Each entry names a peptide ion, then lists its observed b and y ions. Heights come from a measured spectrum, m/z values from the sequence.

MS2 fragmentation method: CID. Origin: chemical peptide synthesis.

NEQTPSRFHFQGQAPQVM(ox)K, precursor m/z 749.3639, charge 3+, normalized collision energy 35
244.093	4	b2+
261.141	1	y4++
294.148	6	y2+
309.668	1	y5++
345.186	1	y6++
372.151	10	b3+
393.217	3	y3+
407.196	1	b7++
409.215	1	y7++
473.199	10	b4+
501.755	1	y9++
549.260	20	b9++
570.252	1	b5+
575.290	10	y10++
618.328	32	y5+
622.794	30	b10++
643.819	6	y11++
686.823	42	b11++
689.365	14	y6+
715.334	22	b12++
717.353	10	y12++
779.363	24	b13++
795.404	5	y13++
813.385	3	b7+
814.882	56	b14++
817.424	3	y7+
838.920	3	y14++
863.408	4	b15++
874.445	25	y8+
887.446	100	y15++
927.438	32	b16++
937.970	56	y16++
960.453	9	b8+
976.972	29	b17++
1001.999	40	y17++
1002.504	40	y9+
1066.521	1	y18++
1097.512	16	b9+
1149.572	10	y10+
1244.581	3	b10+
1286.631	1	y11+
1372.639	1	b11+
1429.661	1	b12+
1433.699	1	y12+
1557.719	1	b13+
1628.756	2	b14+

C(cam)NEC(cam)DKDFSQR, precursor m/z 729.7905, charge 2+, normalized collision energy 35
275.081	9	b2+
303.178	6	y2+
326.656	1	y5++
390.210	22	y3+
390.704	4	y6++
404.123	21	b3+
404.142	21	b6++
528.232	7	y8++
535.189	2	b8++
537.278	100	y4+
564.154	7	b4+
578.705	2	b9++
592.754	15	y9++
642.735	3	b10++
649.775	23	y10++
652.305	41	y5+
679.181	27	b5+
780.400	50	y6+
807.276	11	b6+
895.427	19	y7+
922.303	37	b7+
1055.458	32	y8+
1069.371	9	b8+
1156.403	2	b9+
1184.500	9	y9+
1284.462	2	b10+

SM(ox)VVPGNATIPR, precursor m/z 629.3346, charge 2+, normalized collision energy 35
235.075	7	b2+
272.172	9	y2+
334.143	24	b3+
336.195	1	y6++
364.706	1	y7++
385.256	2	y3+
413.233	1	y8++
433.212	40	b4+
462.767	1	y9++
486.303	1	y4+
512.301	1	y10++
530.264	1	b5+
557.341	1	y5+
585.819	1	y11++
587.286	1	b6+
671.383	1	y6+
701.329	1	b7+
728.405	1	y7+
772.366	1	b8+
825.458	100	y8+
873.413	2	b9+
924.526	10	y9+
986.498	12	b10+
1023.595	7	y10+
1083.550	1	b11+
1170.630	1	y11+

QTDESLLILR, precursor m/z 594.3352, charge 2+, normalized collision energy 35
175.119	7	y1+
230.114	1	b2+
288.203	90	y2+
314.231	1	y5++
345.140	1	b3+
401.287	100	y3+
422.269	1	y7++
474.183	8	b4+
479.782	9	y8++
514.371	97	y4+
530.306	2	y9++
561.215	4	b5+
627.455	37	y5+
674.299	8	b6+
714.487	72	y6+
787.383	11	b7+
843.530	11	y7+
900.467	14	b8+
958.557	6	y8+
1013.551	6	b9+
1059.604	1	y9+

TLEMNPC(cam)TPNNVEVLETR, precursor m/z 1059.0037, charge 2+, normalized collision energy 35
344.182	2	b3+
405.209	4	y3+
475.222	1	b4+
518.293	9	y4+
537.283	1	y9++
589.265	10	b5+
617.362	6	y5+
636.333	1	y11++
686.318	1	b6+
716.348	1	y12++
746.404	16	y6+
764.875	29	y13++
821.896	18	y14++
845.473	5	y7+
846.348	4	b7+
887.417	8	y15++
947.396	24	b8+
951.938	6	y16++
959.516	3	y8+
1008.480	1	y17++
1044.449	1	b9+
1073.559	1	y9+
1158.492	1	b10+
1170.611	78	y10+
1271.659	18	y11+
1272.535	3	b11+
1371.603	9	b12+
1431.690	5	y12+
1500.646	4	b13+
1528.742	100	y13+
1599.714	8	b14+
1642.785	8	y14+
1712.798	5	b15+
1773.826	1	y15+
1841.841	4	b16+
1942.889	1	b17+

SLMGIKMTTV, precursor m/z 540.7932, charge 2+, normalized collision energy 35
201.123	26	b2+
219.134	17	y2+
290.162	1	y5++
315.686	1	b6++
320.182	3	y3+
332.164	12	b3+
346.704	2	y6++
375.215	3	y7++
381.206	4	b7++
389.185	9	b4+
431.730	5	b8++
440.735	100	y8++
451.222	14	y4+
482.254	58	b9++
497.277	12	y9++
502.269	33	b5+
579.317	53	y5+
630.364	6	b6+
692.401	15	y6+
749.423	70	y7+
761.405	7	b7+
862.453	34	b8+
880.463	68	y8+
963.500	28	b9+
993.547	1	y9+

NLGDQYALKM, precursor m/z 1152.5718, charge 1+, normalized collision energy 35
391.237	5	y3+
400.183	5	b4+
462.274	12	y4+
528.241	12	b5+
625.338	25	y5+
691.305	21	b6+
753.396	71	y6+
762.342	52	b7+
868.423	12	y7+
875.426	100	b8+
925.445	43	y8+
1003.521	64	b9+
1038.529	26	y9+

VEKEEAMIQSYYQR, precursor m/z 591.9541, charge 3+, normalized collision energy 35
175.119	3	y1+
229.118	3	b2+
233.624	2	y3++
303.178	7	y2+
315.156	2	y4++
357.213	4	b3+
358.672	2	y5++
409.192	8	b7++
422.701	18	y6++
465.734	100	b8++
466.241	100	y3+
479.243	28	y7++
486.256	2	b4+
529.763	57	b9++
544.763	8	y8++
573.279	36	b10++
580.282	55	y9++
615.298	7	b5+
629.304	40	y4+
644.803	2	y10++
654.811	30	b11++
686.336	11	b6+
709.324	2	y11++
716.336	86	y5+
736.342	7	b12++
773.372	16	y12++
800.372	16	b13++
817.376	39	b7+
837.893	2	y13++
844.395	47	y6+
930.460	30	b8+
957.479	5	y7+
1058.519	6	b9+
1145.551	1	b10+
1159.556	1	y9+
1308.614	1	b11+

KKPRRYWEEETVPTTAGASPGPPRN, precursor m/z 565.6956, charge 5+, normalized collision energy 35
193.611	1	y3++
222.822	1	b5+++
242.137	13	y4++
257.197	1	b2+
270.648	2	y5++
277.177	1	b6+++
289.162	1	y2+
319.174	90	y6++
333.730	2	b5++
339.203	1	b7+++
354.250	1	b3+
362.690	21	y7++
382.217	1	b8+++
386.215	11	y3+
398.209	1	y8++
415.261	1	b6++
425.232	1	b9+++
426.720	3	y9++
462.238	3	y10++
468.246	2	b10+++
483.267	26	y4+
501.928	3	b11+++
510.351	1	b4+
512.762	3	y11++
540.289	28	y5+
567.302	1	b13+++
572.822	1	b8++
600.985	5	b14+++
611.812	9	y13++
634.667	6	b15+++
637.342	91	y6+
637.344	91	b9++
658.346	14	b16+++
661.347	1	y14++
666.452	1	b5+
677.353	26	b17+++
701.032	35	b18+++
701.865	100	b10++
711.870	9	y15++
724.374	97	y7+
752.389	23	b11++
762.394	1	b20+++
772.373	1	y21+++
776.392	4	y16++
781.401	10	b21+++
795.411	2	y8+
801.923	77	b12++
813.752	1	b22+++
824.407	1	y22+++
829.516	1	b6+
846.103	1	b23+++
850.449	1	b13++
852.432	3	y9+
856.758	1	y23+++
898.137	1	b24+++
899.456	1	y24+++
900.973	1	b14++
905.434	1	y18++
923.469	1	y10+
951.497	1	b15++
987.016	1	b16++
998.474	1	y19++
1015.526	1	b17++
1015.595	1	b7+
1024.517	1	y11+
1051.045	1	b18++
1094.561	1	b19++
1125.565	1	y12+
1222.617	1	y13+
1348.681	1	y24++
1602.839	1	b12+

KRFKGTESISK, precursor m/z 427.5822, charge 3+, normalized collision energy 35
147.113	17	y1+
174.118	1	y3++
217.634	4	y4++
234.145	18	y2+
280.687	18	b4++
285.203	4	b2+
332.679	11	y6++
347.229	2	y3+
359.722	11	b6++
361.190	11	y7++
432.272	6	b3+
434.261	8	y4+
467.759	14	b8++
524.301	46	b9++
560.367	22	b4+
563.304	15	y5+
567.817	100	b10++
576.822	47	y10++
617.388	3	b5+
664.351	3	y6+
718.436	2	b6+
721.373	18	y7+
847.478	2	b7+
849.468	1	y8+
934.510	1	b8+

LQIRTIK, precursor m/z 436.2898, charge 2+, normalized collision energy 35
147.113	16	y1+
242.150	35	b2+
256.171	1	b4++
259.176	1	y4++
260.197	4	y2+
306.695	2	b5++
315.719	1	y5++
355.234	4	b3+
361.245	6	y3+
363.237	2	b6++
379.748	26	y6++
511.335	7	b4+
517.346	19	y4+
612.383	28	b5+
630.430	100	y5+
725.467	83	b6+
758.488	9	y6+

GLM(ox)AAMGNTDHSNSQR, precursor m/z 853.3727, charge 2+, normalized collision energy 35
303.178	2	y2+
318.148	6	b3+
389.185	4	b4+
390.210	6	y3+
460.222	15	b5+
504.252	10	y4+
591.263	42	b6+
591.284	42	y5+
623.765	12	y11++
648.284	2	b7+
659.284	15	y12++
694.802	13	y13++
728.343	38	y6+
762.327	6	b8+
766.317	5	b15++
768.320	13	y14++
824.862	14	y15++
863.375	3	b9+
944.418	17	y8+
978.402	5	b10+
1058.461	22	y9+
1115.461	100	b11+
1115.482	100	y10+
1202.493	6	b12+
1246.523	47	y11+
1316.536	6	b13+
1317.560	12	y12+
1388.597	6	y13+
1403.568	2	b14+
1531.626	1	b15+
1535.633	1	y14+

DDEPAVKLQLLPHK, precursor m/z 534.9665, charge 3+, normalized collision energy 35
231.061	8	b2+
247.658	1	y4++
284.172	1	y2+
304.200	1	y5++
360.104	9	b3+
378.182	1	b7++
381.224	3	y3+
424.771	1	y7++
434.724	1	b8++
457.157	1	b4+
488.819	3	y8++
494.309	1	y4+
498.753	1	b9++
538.353	1	y9++
555.295	1	b10++
573.872	4	y10++
607.393	2	y5+
611.838	1	b11++
622.398	100	y11++
627.262	1	b6+
660.364	1	b12++
686.919	10	y12++
728.893	2	b13++
735.451	1	y6+
744.433	1	y13++
755.357	1	b7+
848.535	1	y7+
868.441	1	b8+
976.630	1	y8+
996.500	1	b9+
1075.699	1	y9+
1109.584	1	b10+
1222.668	1	b11+